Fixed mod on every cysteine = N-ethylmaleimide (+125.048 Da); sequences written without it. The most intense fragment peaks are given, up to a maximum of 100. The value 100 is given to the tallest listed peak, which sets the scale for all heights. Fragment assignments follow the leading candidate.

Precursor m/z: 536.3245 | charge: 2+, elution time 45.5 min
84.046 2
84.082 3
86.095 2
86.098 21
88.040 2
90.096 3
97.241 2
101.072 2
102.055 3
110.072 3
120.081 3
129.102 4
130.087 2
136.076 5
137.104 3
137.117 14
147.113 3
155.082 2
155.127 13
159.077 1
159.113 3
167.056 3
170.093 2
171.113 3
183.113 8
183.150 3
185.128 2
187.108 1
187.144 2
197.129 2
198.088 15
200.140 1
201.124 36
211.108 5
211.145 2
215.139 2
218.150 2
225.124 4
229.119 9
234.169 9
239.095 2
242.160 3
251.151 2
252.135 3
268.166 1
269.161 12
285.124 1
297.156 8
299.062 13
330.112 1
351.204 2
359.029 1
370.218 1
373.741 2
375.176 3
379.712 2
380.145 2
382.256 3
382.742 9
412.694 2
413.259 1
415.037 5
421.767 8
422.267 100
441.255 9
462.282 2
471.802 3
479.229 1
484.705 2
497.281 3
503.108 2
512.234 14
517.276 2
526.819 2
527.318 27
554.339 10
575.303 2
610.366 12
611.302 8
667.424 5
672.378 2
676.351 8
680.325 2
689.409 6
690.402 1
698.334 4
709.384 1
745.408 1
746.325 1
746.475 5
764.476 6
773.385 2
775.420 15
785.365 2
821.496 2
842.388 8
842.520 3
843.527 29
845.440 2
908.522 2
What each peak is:
  422.267 y7 2+
  201.124 a2
  843.527 y7
  527.318 prec-H2O 2+
  86.098 L/I immonium
  137.117 y1-H2O
  155.127 y1
  610.366 y5
  234.169 int(PK[+8.0142])
  229.119 b2
  689.409 int(PK[+8.0142]LDNI)
  211.108 b2-H2O
  746.475 y6
  102.055 a1
  382.256 y3
  497.281 y4
  471.802 y8 2+
  197.129 int(VP)
  84.046 E-H2O immonium
  373.741 y6 2+
  88.040 D immonium
  672.378 b6-H2O
  462.282 b4
  413.259 y7-H2O 2+
Call: EVPK[+8.0142]LDNIK[+8.0142]
How sure: 0.99
Also possible: none in contention
Mods: a heavy SILAC label on K4 and a heavy SILAC label on K9; Calculated monoisotopic mass: 1070.6307 Da; Intensity explained: 52%; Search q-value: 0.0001; Source protein: CG9135 protein (Dmel\CG9135, Q9VMI5); Precursor neutral mass: 1070.634 Da; Order not fixed by the main ion series: N7-I8

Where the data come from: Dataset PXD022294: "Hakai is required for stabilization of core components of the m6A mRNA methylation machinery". Taxon: Drosophila melanogaster. Experimental condition: strain: S2R+; material: cells; silac mix: Hakai knockdown (heavy) vs lacZ control knockdown (light), forward. The digest was prepared with trypsin. The measurements used Q Exactive Plus as the mass spectrometer and HCD for fragmentation.